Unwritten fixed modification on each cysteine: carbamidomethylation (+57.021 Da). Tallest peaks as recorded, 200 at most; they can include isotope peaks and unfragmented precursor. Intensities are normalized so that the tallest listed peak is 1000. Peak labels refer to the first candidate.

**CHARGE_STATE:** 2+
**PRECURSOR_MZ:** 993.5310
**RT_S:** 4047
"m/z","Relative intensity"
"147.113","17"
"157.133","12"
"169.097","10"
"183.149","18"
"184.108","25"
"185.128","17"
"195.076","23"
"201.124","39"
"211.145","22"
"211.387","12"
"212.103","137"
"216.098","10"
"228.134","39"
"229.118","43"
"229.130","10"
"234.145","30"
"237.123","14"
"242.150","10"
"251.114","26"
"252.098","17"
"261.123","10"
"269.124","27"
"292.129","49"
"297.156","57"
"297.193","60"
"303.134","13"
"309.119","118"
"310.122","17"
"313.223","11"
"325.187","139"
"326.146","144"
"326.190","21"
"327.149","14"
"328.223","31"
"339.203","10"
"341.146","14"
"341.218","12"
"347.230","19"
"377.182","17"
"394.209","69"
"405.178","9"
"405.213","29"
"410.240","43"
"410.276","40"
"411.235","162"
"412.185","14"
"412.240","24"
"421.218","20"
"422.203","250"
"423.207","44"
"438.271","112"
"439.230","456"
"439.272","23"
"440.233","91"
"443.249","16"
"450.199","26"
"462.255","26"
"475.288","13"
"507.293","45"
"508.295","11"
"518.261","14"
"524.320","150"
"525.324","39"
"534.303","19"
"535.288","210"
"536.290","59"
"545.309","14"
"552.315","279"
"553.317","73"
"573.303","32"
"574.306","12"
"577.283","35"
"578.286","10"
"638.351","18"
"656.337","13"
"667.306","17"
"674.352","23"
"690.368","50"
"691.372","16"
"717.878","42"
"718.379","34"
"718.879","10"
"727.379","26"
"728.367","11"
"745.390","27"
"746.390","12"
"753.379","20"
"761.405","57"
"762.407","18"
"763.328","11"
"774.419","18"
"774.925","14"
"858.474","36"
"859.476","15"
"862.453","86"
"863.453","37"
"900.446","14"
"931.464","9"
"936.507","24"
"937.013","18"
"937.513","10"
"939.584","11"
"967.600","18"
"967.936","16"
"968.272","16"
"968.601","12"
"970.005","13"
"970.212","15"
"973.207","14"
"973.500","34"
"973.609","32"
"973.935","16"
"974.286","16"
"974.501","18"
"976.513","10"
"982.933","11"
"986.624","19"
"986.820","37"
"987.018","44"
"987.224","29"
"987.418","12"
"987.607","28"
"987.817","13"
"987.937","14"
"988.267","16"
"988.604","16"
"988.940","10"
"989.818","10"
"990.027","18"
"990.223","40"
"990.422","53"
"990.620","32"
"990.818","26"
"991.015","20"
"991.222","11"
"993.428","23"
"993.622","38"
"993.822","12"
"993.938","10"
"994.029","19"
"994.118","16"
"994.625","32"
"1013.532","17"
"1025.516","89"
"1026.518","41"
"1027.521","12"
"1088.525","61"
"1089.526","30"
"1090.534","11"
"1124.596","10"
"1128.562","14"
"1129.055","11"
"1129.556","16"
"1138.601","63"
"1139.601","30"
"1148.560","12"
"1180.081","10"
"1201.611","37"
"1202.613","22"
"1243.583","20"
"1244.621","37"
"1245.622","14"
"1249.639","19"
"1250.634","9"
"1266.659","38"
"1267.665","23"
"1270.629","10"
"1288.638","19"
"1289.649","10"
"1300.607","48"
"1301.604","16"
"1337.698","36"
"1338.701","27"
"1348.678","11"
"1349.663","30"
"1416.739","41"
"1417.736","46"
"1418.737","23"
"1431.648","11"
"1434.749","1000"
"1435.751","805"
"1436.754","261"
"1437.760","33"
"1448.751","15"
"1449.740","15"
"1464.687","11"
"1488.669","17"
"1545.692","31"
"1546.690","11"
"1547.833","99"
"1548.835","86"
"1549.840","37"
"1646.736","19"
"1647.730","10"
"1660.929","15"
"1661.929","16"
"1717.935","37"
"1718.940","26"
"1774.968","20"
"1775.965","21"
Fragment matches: y13 at 1434.749; y13+i at 1435.751; b5 at 439.230; b6 at 552.315; y13+2i at 1436.754; b5-NH3 at 422.203; b6-NH3 at 535.288; a5 at 411.235; a6 at 524.320; b4 at 326.146; internal PGGL at 325.187; b2 at 212.103; b4-NH3 at 309.119; internal PGGLI at 438.271; y14 at 1547.833; b5+i at 440.233; y9 at 1025.516; y8 at 862.453; y14+i at 1548.835; b6+i at 553.317; y10 at 1138.601; b6-NH3+i at 536.290; internal PAQ at 297.156; y7 at 761.405; y6 at 690.368; y13-H2O+i at 1417.736; b5-NH3+i at 423.207; internal IPAQ at 410.240; internal LD at 229.118; y13^2 at 717.878; y13-H2O at 1416.739; y9+i at 1026.518; internal LS at 201.124; internal GGL at 228.134; a6+i at 525.324; y11 at 1266.659; y8+i at 863.453; y14+2i at 1549.840; y16 at 1717.935; y12 at 1337.698; y5 at 577.283; y13^2+i at 718.379; y13+3i at 1437.760; internal PAQLY at 573.303; y2 at 234.145; y10+i at 1139.601; internal QLY at 405.213; b3 at 269.124; y12+i at 1338.701; y4 at 462.255; b3-H2O at 251.114; y16+i at 1718.940; a2 at 184.108; y18^2 at 936.507; a5+i at 412.240; internal PGGLI+i at 439.272; internal PAQLYT at 674.352; b2-NH3 at 195.076; y11+i at 1267.665; y13-H2O+2i at 1418.737; internal IP at 211.145; internal PGGL+i at 326.190; y17+i at 1775.965; y17 at 1774.968; b5-H2O at 421.218; y11-NH3 at 1249.639; b6-H2O at 534.303; y3 at 347.230; y14^2 at 774.419; y7+i at 762.407; y18^2+i at 937.013; internal IP-CO at 183.149; b4-NH3+i at 310.122; y1 at 147.113; b3-NH3 at 252.098; internal AL at 185.128; y6+i at 691.372; y15+i at 1661.929; y15 at 1660.929; b4+i at 327.149; y14^2+i at 774.925; internal GGLI at 341.218; internal AL-CO at 157.133; internal PAQLY+i at 574.306; y9+2i at 1027.521; y13^2+2i at 718.879; y18^2+2i at 937.513; internal PA at 169.097; internal QL at 242.150; y5+i at 578.286; y11-NH3+i at 1250.634
Proposed sequence: NPGGLIPAQLYTALDDLSK [very strong]
Modifications: none | Elemental formula: C89H144N22O29 | Theoretical neutral mass: 1985.0470 Da | Precursor error: +0.2 ppm | Backbone bonds with an ion: 18 of 18 | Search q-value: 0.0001 | Precursor neutral mass: 1985.047 Da | Residues whose order the peaks leave open: none

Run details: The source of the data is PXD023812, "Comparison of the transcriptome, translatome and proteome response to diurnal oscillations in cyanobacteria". The sample originates from Synechocystis sp. PCC 6803 substr. GT-I. Sample conditions: strain: PCC 6803 substrain GT-I; material: cells; medium: BG-11; setting: turbidostat photobioreactor, artificial day-night light regime, 7% CO2. The digest was prepared with trypsin. Setup: Q Exactive HF, HCD.